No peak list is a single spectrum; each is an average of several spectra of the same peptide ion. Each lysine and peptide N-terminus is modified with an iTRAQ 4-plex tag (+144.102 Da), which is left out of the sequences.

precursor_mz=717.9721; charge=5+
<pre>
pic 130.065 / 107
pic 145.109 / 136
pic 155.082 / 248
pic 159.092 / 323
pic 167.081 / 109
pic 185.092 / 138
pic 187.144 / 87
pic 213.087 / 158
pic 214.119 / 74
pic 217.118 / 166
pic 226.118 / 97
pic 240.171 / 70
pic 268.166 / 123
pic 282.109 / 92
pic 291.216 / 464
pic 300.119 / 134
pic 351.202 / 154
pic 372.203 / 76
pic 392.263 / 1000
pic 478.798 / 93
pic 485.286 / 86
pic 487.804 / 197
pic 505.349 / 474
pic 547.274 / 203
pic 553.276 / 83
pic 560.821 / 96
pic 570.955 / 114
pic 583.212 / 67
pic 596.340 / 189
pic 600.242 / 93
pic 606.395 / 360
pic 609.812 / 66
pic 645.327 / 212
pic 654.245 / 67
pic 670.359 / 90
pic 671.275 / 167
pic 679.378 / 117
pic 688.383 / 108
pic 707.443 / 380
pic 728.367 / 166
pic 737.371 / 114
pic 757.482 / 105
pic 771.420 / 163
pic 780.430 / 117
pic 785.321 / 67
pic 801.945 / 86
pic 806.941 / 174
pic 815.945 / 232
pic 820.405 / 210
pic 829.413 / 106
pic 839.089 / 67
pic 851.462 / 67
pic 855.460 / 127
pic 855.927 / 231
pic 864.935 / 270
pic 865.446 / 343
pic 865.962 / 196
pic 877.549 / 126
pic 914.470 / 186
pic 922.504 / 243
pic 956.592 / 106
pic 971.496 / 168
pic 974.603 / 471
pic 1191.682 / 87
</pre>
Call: SAS(+79.97)IKPHEAPSPSAVNPDSWNAPGLTTLTK
Chance of being right: 55%
Runners-up: S(+79.97)ASIKPHEAPSPSAVNPDSWNAPGLTTLTK 45%
Too few site-determining ions to place the modification firmly.
Protein: cGMP-inhibited 3',5'-cyclic phosphodiesterase 3A (Pde3a, Q9Z0X4)
Location: 460-489
Protein's organism: Mus musculus
Annotated peaks for the first candidate:
392.263	y2
505.349	y3
974.603	y8
291.216	y1
707.443	y5
606.395	y4
865.446	b14^2+i
159.092	imm W
864.935	b14^2
155.082	internal PG
922.504	b16-H3PO4^2
815.945	b14-H3PO4^2
855.927	b14-H2O^2
645.327	b9^2
820.405	b13-H2O^2
487.804	y8^2
865.962	b14^2+2i
596.340	b9-H3PO4^2
914.470	b15^2
971.496	b16^2
671.275	internal PDSWNA
728.367	b11-H2O^2
213.087	internal PD
185.092	internal PS
145.109	whole tag
300.119	internal PDS
855.460	b5
877.549	y7
268.166	internal PGL
780.430	b13-H3PO4^2
737.371	b11^2
167.081	internal PS-H2O
688.383	b11-H3PO4^2
829.413	b13^2
956.592	y8-H2O
757.482	b5-H3PO4
226.118	internal APG
560.821	b8-H3PO4^2
600.242	internal PDSWN
478.798	y8-H2O^2
282.109	internal PDS-H2O
1191.682	b9-H3PO4
485.286	b4-H3PO4
553.276	b13^3
372.203	b3-H3PO4
214.119	internal VN
609.812	b8^2

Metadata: Species sampled: Mus musculus. The data were collected using HCD fragmentation.